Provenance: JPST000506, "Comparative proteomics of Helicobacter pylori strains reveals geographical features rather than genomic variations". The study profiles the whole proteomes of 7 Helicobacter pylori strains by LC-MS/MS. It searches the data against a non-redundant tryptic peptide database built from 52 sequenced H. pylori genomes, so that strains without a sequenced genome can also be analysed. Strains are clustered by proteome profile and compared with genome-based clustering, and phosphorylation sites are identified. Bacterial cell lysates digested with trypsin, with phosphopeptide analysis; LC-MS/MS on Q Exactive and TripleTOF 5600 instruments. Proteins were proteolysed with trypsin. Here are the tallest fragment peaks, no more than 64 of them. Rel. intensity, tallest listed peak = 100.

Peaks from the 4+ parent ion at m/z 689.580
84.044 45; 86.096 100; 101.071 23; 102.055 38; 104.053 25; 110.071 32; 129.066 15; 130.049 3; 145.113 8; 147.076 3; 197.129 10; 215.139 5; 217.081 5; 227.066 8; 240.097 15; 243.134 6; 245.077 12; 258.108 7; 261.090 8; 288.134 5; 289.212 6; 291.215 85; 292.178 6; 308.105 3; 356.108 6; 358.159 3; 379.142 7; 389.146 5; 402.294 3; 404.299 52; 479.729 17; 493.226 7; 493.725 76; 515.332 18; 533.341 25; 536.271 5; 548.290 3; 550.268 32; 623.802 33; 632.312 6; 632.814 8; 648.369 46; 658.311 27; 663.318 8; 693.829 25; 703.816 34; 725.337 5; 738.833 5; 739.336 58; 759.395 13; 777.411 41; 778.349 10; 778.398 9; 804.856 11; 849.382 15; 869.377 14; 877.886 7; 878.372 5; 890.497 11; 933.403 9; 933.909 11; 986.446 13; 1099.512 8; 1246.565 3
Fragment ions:
ion	m/z
y1 +K(+144.10)	291.215
y2 +I	404.299
y3 +E	533.341
y4 +D	648.369
y5 +E	777.411
y6 +I	890.497
b1 +(+144.10)-F	292.178
b3 +QQ	548.290
b4 +D	663.318
b5 +D	778.349
b6 +A	849.382
b7 +H	986.446
b7²⁺	493.725
b8²⁺ +I	550.268
b9²⁺ +F	623.802
b10²⁺ +C(+57.02)	703.816
b11²⁺ +A	739.336
b12²⁺ +M	804.856
b13²⁺ +E	869.377
b14²⁺ +Q	933.403
y3-H2O	515.332
y5-H2O	759.395
IE-CO internal	215.139
ED-CO internal	217.081
ED-H2O internal	227.066
EQ-H2O internal	240.097
IE internal	243.134
ED internal	245.077
EQ internal	258.108
ME internal	261.090
FC(+57.02) internal	308.105
IED internal	358.159
FC(+57.02)A internal	379.142
MEQ internal	389.146
immonium E-H2O	84.044
immonium L/I	86.096
immonium Q	101.071
immonium E	102.055
immonium M	104.053
immonium H	110.071
b14²⁺ 13C	933.909
Leading candidate: (+144.10)-FQQDDAHIFC(+57.02)AMEQIEDEIK(+144.10) (0.99)
Modified residues: an iTRAQ 4-plex tag on the N-terminus, carbamidomethylation on C10 and an iTRAQ 4-plex tag on K20 | Formula: C114[13C]6H183N29[15N]2O39S2 | Intensity explained: 83% | Neutral mass: 2754.291 Da